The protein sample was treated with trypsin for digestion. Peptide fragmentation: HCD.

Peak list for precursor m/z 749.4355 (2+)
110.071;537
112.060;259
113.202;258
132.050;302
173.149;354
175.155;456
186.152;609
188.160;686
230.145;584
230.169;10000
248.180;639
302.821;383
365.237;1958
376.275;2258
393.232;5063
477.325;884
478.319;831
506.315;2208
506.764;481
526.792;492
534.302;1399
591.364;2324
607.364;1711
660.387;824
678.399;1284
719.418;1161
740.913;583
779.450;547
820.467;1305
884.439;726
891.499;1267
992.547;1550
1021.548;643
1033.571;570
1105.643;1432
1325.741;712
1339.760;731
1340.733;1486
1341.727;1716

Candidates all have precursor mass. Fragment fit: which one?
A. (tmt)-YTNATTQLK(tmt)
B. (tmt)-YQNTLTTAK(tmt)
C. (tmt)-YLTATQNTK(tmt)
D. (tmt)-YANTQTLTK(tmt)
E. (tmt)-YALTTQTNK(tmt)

(tmt)-YLTATQNTK(tmt), option C. Compare the matched b and y ions: 3 for A, 3 for B, 14 for C, 5 for D and 8 for E.

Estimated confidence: firm
Identified fragments: whole tag 230.169, a1 365.237, y1 376.275, b1 393.232, y2 477.325, a2 478.319, b2 506.315, y3 591.364, b3 607.364, b4-H2O 660.387, b4 678.399, y4 719.418, parent-NH3(2+) 740.913, b5 779.450, y5 820.467, y6 891.499, y7 992.547, b7 1021.548, y8 1105.643